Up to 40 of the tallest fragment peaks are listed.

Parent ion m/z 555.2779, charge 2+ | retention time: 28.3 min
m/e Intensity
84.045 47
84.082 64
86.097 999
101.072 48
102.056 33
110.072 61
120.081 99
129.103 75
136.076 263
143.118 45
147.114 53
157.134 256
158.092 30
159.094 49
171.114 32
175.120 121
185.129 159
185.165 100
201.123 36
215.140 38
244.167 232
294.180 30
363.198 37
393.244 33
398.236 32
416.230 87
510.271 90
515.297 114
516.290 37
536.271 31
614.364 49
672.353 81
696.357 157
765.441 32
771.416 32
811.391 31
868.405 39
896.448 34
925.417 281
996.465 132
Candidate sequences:
1) LAGGDWFTSR, 99%
Modifications: none; Monoisotopic mass: 1108.5302 Da; Bond coverage: 8 of 9; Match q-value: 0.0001; Order not shown by the fragments: T8-S9
Fragment annotation: imm. L/I at 86.097 | y8 at 925.417 | a2 at 157.134 | b2 at 185.129 | y5 at 696.357 | y9 at 996.465 | y1 at 175.120 | imm. F at 120.081 | y4 at 510.271 | imm. W at 159.094 | y7 at 868.405 | y3 at 363.198 | y6 at 811.391 | y1-NH3 at 158.092

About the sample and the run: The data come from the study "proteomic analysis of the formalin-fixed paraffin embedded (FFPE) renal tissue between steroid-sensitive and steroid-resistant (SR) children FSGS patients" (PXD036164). Species: Homo sapiens. Sample conditions: material: kidney biopsy, formalin-fixed paraffin-embedded; clinical group: focal segmental glomerulosclerosis (children). The protease here was trypsin. These are HCD spectra acquired on Q Exactive HF.